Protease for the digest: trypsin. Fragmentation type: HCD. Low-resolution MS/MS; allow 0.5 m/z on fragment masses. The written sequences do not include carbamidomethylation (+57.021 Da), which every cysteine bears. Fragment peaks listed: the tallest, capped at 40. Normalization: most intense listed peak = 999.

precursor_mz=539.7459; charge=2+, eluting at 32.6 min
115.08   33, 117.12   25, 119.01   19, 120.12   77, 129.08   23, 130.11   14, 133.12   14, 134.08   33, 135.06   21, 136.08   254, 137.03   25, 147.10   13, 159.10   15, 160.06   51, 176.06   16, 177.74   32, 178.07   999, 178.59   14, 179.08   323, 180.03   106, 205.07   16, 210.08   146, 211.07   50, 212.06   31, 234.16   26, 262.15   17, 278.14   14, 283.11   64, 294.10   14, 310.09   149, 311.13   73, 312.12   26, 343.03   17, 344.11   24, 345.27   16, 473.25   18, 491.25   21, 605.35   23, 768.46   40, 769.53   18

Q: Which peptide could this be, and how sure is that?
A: {"YFYNEQSK": 0.99}

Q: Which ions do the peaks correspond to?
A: y1 (147.10) | y2 (234.16) | y4 (491.25) | y5 (605.35) | y6 (768.46) | b2 (311.13) | y1-H2O (129.08) | y3-H2O (344.11) | a2 (283.11) | imm. F (120.12) | y6+i (769.53)

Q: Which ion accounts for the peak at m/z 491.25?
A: Peak m/z 491.25 -> y4: the last 4 residues (EQSK), charge 1+.

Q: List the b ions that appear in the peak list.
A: b2.

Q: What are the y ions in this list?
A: y1, y2, y4, y5 and y6.

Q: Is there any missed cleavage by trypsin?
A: No missed sites.